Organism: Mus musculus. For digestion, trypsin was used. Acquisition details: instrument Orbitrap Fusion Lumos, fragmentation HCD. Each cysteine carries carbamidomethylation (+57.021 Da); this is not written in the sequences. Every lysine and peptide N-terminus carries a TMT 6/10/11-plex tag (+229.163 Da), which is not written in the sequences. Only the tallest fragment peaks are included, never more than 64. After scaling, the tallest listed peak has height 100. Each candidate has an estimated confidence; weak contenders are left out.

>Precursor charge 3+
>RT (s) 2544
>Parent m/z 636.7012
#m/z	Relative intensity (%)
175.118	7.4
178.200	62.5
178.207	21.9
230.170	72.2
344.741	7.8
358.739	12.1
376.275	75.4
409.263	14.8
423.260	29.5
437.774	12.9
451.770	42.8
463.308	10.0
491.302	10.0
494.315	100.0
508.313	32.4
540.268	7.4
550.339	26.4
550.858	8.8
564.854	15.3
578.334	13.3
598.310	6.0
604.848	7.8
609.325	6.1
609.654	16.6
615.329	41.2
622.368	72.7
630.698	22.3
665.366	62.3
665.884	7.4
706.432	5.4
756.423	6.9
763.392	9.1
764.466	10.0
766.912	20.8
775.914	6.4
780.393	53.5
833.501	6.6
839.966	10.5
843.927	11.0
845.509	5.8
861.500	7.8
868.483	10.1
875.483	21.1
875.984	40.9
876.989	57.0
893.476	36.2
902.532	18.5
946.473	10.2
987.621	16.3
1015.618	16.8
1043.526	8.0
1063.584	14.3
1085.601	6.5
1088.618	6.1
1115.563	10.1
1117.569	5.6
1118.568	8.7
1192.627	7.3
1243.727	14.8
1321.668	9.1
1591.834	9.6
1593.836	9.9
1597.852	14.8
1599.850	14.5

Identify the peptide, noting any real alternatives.
- KEEGIIDSSDK | very high

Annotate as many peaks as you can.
{"cleaved tag": 230.170, "b2(2+)": 358.739, "y1": 376.275, "b3(2+)": 423.260, "b4(2+)": 451.770, "y2": 491.302, "b5(2+)": 508.313, "b6(2+)": 564.854, "y3": 578.334, "b7(2+)": 622.368, "parent-H2O(3+)": 630.698, "y4": 665.366, "b8(2+)": 665.884, "b10(2+)": 766.912, "y5": 780.393, "b3": 845.509, "y6": 893.476, "b4": 902.532, "a5": 987.621, "b5": 1015.618, "y8": 1063.584, "y9": 1192.627, "b7": 1243.727, "y10": 1321.668}

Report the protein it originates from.
Eukaryotic translation initiation factor 5 (Eif5, P59325), residues 249 to 259.

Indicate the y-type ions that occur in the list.
y1, y2, y3, y4, y5, y6, y8, y9 and y10.

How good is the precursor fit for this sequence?
-0.1 ppm, based on a calculated m/z of 636.7013.

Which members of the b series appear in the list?
b2, b3, b4, b5, b6, b7, b8 and b10.